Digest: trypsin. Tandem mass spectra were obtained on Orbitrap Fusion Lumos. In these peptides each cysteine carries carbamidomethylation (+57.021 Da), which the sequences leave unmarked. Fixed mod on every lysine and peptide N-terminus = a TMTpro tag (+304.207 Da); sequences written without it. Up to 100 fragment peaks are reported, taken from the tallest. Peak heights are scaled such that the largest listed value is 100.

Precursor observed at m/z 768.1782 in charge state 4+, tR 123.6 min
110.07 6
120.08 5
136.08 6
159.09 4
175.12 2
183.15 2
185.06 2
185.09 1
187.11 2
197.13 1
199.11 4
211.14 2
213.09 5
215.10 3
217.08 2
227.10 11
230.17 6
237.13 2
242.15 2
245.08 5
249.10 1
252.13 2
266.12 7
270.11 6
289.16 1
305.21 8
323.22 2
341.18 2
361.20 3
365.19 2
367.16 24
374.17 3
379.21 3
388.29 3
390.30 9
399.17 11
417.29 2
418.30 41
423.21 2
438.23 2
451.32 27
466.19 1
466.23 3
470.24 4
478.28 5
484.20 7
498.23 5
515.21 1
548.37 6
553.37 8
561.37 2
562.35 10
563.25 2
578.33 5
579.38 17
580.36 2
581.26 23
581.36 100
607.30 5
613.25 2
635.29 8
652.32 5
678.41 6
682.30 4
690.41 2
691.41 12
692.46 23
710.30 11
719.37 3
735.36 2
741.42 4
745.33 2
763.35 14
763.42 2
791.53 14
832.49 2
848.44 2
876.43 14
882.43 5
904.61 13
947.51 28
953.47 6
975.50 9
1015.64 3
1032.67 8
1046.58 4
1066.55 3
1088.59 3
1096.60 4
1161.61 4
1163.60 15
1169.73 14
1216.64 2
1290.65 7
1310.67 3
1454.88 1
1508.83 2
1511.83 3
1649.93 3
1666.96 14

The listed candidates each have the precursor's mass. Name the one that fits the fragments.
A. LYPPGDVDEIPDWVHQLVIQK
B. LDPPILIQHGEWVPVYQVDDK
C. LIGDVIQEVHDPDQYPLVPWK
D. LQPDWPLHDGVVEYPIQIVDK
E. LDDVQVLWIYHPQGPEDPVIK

LYPPGDVDEIPDWVHQLVIQK (A).

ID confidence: very high, 99%
Peak identities: 581.36 = b(2) | 418.30 = b(1) | 947.51 = b(6) | 451.32 = y(1) | 367.16 = internal PPGD | 692.46 = y(3) | 581.26 = internal PPGDVD | 579.38 = y(2) | 763.35 = internal PDWVHQ | 791.53 = y(4) | 1169.73 = y(7) | 1666.96 = y(11) | 904.61 = y(5) | 399.17 = internal PDW | 562.35 = y(2)-NH3 | 390.30 = a(1) | 635.29 = internal PDWVH | 553.37 = a(2) | 305.21 = tag ion | 1032.67 = y(6) | 1290.65 = b(9) | 484.20 = internal PGDVD | 266.12 = internal HQ | 678.41 = b(3) | 110.07 = imm(H) | 136.08 = imm(Y) | 270.11 = internal PGD | 213.09 = internal PD | 245.08 = internal DE | 478.28 = internal VHQL | 498.23 = internal PDWV | 159.09 = imm(W) | 1161.61 = b(8) | 1046.58 = b(7) | 215.10 = internal DV | 1015.64 = y(6)-NH3 | 1649.93 = y(11)-NH3 | 466.23 = internal PPGDV | 379.21 = internal HQL | 183.15 = internal IP-CO | 365.19 = internal VHQ | 832.49 = b(5) | 217.08 = internal DE-CO | 242.15 = internal QL | 561.37 = y(2)-H2O | 252.13 = internal PPG | 187.11 = internal DV-CO | 613.25 = internal PGDVDE | 211.14 = internal IP | 423.21 = internal WVH | 237.13 = internal VH | 1454.88 = y(9) | 185.09 = internal PD-CO